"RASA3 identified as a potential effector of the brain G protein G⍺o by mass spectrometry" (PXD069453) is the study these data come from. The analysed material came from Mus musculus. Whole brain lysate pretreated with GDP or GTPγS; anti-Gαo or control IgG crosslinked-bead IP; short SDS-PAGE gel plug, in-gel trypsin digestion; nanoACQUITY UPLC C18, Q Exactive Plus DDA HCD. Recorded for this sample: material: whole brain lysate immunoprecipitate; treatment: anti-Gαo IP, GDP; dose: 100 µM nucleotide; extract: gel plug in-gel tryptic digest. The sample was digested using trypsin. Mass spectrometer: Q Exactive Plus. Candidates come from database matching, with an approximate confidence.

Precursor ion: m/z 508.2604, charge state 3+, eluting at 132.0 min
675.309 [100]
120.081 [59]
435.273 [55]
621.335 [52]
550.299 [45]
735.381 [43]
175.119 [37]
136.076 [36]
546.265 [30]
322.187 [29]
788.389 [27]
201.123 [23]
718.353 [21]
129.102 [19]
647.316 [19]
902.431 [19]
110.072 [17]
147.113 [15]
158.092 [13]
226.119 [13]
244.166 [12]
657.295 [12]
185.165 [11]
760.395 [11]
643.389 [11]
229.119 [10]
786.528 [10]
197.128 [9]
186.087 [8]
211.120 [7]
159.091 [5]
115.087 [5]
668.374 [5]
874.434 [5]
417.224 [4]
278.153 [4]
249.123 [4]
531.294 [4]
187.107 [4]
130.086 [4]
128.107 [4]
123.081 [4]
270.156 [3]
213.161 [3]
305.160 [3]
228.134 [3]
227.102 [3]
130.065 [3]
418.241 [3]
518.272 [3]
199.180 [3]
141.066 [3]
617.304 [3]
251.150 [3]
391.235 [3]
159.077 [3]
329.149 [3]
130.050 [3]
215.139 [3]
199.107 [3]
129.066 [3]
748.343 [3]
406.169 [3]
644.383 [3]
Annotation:
y1: 175.119
y2: 322.187
y3: 435.273
y4: 550.299
y5: 621.335
y6: 735.381
b2: 270.156
b3: 417.224
b4: 546.265
b5: 675.309
b6: 788.389
b7: 902.431
y1-17: 158.092
y2-17: 305.160
y3-17: 418.241
y6-17: 718.353
b5-18: 657.295
b5-18(2+): 329.149
a4: 518.272
a5: 647.316
a6: 760.395
int NA: 186.087
int DL-28: 201.123
int LN: 228.134
int DL: 229.119
Imm-F: 120.081
Leading candidate: [Acetyl]-ARFEELNADLFR
Reliability: good
Could also be: -
Chemical formula: C68H103N19O21
Monoisotopic mass: 1521.7576 Da
Backbone bonds with an ion: 10 of 11
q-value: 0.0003
Residues whose order the peaks leave open: A1-R2